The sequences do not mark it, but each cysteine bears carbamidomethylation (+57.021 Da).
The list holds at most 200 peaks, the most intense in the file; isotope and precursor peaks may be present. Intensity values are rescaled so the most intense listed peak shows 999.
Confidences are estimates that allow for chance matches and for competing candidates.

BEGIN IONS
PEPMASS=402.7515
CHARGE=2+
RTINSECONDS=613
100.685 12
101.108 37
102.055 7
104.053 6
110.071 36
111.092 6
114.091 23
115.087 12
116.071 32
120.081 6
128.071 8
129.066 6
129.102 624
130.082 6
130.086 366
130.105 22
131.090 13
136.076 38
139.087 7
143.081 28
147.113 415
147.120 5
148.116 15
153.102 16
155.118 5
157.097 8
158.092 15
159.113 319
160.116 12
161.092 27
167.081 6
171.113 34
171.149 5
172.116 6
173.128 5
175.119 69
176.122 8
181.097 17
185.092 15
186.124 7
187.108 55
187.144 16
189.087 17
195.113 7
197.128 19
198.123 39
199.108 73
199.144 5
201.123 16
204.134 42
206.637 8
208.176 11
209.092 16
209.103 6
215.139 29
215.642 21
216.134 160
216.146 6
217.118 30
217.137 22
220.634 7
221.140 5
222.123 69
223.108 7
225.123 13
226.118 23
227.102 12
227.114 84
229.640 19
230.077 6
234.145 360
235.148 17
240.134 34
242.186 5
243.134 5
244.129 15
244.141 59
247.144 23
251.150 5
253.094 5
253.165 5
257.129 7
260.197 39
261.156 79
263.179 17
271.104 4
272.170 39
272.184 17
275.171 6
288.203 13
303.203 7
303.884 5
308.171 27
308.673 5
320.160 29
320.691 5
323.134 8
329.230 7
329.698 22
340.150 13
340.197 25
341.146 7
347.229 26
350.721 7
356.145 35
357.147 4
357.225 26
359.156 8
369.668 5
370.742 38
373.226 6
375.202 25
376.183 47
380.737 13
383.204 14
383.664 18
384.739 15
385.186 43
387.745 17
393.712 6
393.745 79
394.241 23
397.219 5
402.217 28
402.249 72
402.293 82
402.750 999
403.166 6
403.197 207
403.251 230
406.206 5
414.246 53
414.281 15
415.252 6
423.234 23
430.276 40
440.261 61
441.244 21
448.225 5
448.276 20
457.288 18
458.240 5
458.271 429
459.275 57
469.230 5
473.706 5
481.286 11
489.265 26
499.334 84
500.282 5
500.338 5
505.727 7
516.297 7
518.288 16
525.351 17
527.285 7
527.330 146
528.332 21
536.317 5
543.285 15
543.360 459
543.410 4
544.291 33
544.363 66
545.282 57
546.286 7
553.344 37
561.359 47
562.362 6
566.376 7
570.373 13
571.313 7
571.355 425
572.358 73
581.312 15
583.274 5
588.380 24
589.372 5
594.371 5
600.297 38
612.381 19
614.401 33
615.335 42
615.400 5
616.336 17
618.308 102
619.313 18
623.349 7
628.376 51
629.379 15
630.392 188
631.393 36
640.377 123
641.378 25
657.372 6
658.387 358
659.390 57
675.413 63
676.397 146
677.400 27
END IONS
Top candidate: SRLTISK
Estimated confidence: 0.98
Not ruled out: none
Modifications: none | Theoretical neutral mass: 803.4865 Da | Precursor error: +2.4 ppm | Cleavages seen: 5 of 6 | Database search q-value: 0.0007 | Protein's organism: Homo sapiens
Marked peaks: y(1) at 147.113; y(2) at 234.145; y(3) at 347.229; y(4) at 448.276; y(5) at 561.359; b(2) at 244.141; b(3) at 357.225; b(4) at 458.271; b(4)^2 at 229.640; b(5) at 571.355; b(6) at 658.387; b(6)^2 at 329.698; y(1)-H2O at 129.102; y(1)-NH3 at 130.086; y(2)-H2O at 216.134; y(2)-NH3 at 217.118; y(6)-NH3^2 at 350.721; b(2)-NH3 at 227.114; b(3)-NH3 at 340.197; b(4)-H2O at 440.261; b(4)-NH3 at 441.244; b(4)-H2O^2 at 220.634; b(5)-H2O at 553.344; b(6)-H2O at 640.377; b(6)-H2O^2 at 320.691; a(3) at 329.230; a(4) at 430.276; a(5) at 543.360; a(6) at 630.392; parent-H2O^2 at 393.745; parent-NH3^2 at 394.241; parent^2 at 402.750; int IS-CO at 173.128; int LT-CO at 187.144; int LT-H2O at 197.128; int IS at 201.123; int LT at 215.139; int LTIS at 415.252; Imm-K at 101.108; y(1)-H2O M+1 at 130.105; y(1)-NH3 M+1 at 131.090; y(1) M+1 at 148.116; y(2)-H2O M+1 at 217.137; y(2) M+1 at 235.148; parent^2 M+1 at 403.251; b(4) M+1 at 459.275; a(5) M+1 at 544.363; y(5) M+1 at 562.362; b(5) M+1 at 572.358; a(6) M+1 at 631.393; b(6)-H2O M+1 at 641.378; b(6) M+1 at 659.390

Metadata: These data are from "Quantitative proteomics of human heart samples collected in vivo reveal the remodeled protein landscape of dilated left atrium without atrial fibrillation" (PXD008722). Sample species: Homo sapiens. Conditions of this sample: material: right atrium biopsy; clinical group: mitral valve regurgitation; fraction: 5. Proteolysis was carried out with trypsin. Acquisition details: instrument Q Exactive, fragmentation HCD.